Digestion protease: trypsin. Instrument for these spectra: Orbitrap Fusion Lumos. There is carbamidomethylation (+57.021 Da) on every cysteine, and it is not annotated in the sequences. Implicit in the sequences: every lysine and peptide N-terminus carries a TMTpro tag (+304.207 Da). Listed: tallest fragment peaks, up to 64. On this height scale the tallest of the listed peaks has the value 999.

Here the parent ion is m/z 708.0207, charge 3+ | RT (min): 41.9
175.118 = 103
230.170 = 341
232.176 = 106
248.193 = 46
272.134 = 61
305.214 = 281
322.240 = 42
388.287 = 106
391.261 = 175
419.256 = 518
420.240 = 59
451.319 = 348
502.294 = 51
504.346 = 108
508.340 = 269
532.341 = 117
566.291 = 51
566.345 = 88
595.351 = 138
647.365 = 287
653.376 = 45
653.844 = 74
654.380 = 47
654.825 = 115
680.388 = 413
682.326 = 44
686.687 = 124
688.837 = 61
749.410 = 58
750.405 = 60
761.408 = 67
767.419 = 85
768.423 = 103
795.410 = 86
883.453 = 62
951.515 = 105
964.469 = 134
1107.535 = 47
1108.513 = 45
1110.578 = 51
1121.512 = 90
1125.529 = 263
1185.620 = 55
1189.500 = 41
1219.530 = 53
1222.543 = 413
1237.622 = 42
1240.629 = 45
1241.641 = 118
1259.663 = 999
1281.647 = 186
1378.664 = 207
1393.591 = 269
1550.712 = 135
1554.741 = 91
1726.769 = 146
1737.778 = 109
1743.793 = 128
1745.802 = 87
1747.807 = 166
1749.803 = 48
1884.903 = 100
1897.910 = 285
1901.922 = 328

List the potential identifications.
NM[+15.9949]FTNQDRN[+0.9840]GDGK, probability 99%

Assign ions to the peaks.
[(305.214, "cleaved tag"), (391.261, "a1+"), (419.256, "b1+"), (451.319, "y1+"), (502.294, "b2-CH4SO+"), (508.340, "y2+"), (566.291, "b2+"), (654.825, "y9++"), (680.388, "y4+"), (686.687, "prec-CH4SO+++"), (750.405, "b4-CH4SO+"), (795.410, "y5+"), (951.515, "y6+"), (1107.535, "b7-CH4SO+"), (1378.664, "b9-CH4SO+"), (1550.712, "b11-CH4SO+")]

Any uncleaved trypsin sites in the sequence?
Missed cleavage count: 1; located after R8.

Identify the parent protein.
Peptidyl-prolyl cis-trans isomerase FKBP9 (Fkbp9, Q9Z247), residues 540 to 552.